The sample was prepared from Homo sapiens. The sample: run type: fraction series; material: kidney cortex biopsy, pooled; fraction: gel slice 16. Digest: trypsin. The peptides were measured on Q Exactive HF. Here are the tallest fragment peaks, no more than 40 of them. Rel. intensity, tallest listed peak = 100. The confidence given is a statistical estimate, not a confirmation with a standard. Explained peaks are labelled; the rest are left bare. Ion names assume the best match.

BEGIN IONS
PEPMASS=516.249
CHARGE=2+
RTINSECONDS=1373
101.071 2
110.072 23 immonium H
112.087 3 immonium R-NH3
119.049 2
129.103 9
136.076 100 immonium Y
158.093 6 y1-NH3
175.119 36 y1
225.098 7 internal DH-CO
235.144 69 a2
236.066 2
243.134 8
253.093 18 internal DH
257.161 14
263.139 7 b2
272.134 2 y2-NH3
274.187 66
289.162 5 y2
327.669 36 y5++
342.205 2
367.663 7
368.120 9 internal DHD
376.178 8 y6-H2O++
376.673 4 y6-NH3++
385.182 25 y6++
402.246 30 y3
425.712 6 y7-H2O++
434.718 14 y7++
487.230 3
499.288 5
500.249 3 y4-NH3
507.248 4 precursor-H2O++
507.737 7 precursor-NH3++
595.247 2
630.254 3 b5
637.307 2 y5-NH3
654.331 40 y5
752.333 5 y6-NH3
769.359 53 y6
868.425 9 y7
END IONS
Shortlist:
* YVDHDLNR - 99%
Mods: none; Molecular formula: C44H66N14O15; Theoretical neutral mass: 1030.4832 Da; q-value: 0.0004; Organism: Homo sapiens